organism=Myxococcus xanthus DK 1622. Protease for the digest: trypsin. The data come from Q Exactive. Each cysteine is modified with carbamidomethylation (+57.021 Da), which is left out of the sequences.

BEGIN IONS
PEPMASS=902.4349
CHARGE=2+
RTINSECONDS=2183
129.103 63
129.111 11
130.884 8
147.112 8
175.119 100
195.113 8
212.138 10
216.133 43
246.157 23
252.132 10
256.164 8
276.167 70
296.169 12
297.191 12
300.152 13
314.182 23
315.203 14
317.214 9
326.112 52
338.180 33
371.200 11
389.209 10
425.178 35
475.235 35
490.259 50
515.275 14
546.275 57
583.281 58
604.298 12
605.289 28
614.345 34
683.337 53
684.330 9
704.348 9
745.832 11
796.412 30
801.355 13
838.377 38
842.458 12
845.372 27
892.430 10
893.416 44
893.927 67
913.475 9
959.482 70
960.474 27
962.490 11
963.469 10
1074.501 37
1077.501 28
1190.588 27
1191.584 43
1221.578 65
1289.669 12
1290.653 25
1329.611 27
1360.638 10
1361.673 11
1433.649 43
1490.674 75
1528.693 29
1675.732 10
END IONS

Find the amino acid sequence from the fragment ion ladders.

Precursor (2+) at m/z 902.4349: neutral mass 1802.855 Da.

The y ions, taken from the C-terminus, build up from water plus a proton (19.018):
y1 175.119: +156.101 = R
y2 338.180: +163.061 = Y
y3 475.235: +137.055 = H
y4 546.275: +71.040 = A
y5 683.337: +137.062 = H
y6 796.412: +113.075 = L/I
y7 959.482: +163.070 = Y
y8 1074.501: +115.019 = D
y9 1221.578: +147.077 = F
y11 1433.649: +212.071 = a gap that fits D + P (order open)
y12 1490.674: +57.025 = G
Subtract the last y ion from the whole peptide (MH+): 313.19 = residues left unassigned

b series | from N-terminus | start H+ (1.007):
b? 314.182: +313.175 = residues left unassigned
b? 371.200: +57.018 = G
b? 583.281: +212.081 = a gap that fits D + P (order open)
b? 845.372: +262.091 = a gap that fits D + F, or M + M (order open)
b? 1329.611: +484.239 = residues left unassigned
The gap from the last b ion to the whole peptide (MH+, less water) is 456.24, which corresponds to residues left unassigned

Putting the steps together: [313.175 Da]G[212.081 Da]FDYLHAHYR. This is not a full sequence. I and L are not distinguished.

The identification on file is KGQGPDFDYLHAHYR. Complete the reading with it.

The gap of 313.175 is KGQ, calculated 313.175.
The gap of 212.081 is PD, calculated 212.080.
Total: 1802.849 Da calculated, 1802.855 Da from the precursor.

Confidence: 99%
Peaks accounted for:
y1: 175.119
y2: 338.180
y3: 475.235
y4: 546.275
y5: 683.337
y6: 796.412
y7: 959.482
y8: 1074.501
y9: 1221.578
y11: 1433.649
y12: 1490.674
y12 2+: 745.832
y14: 1675.732
y14 2+: 838.377
b3: 314.182
b4: 371.200
b6: 583.281
b8: 845.372
b12: 1329.611
y13-NH3 2+: 801.355
b3-H2O: 296.169
precursor-H2O 2+: 893.416
precursor-NH3 2+: 893.927
Further peaks fit a co-eluting peptide: SKVEAVLDASTVNTGNAK (2+), giving y1 147.112, b2 216.133, b3 315.203, y4 389.209, y5 490.259, b5 515.275, y6 604.298, b6 614.345, b8 842.458, y12 1190.588, y13 1289.669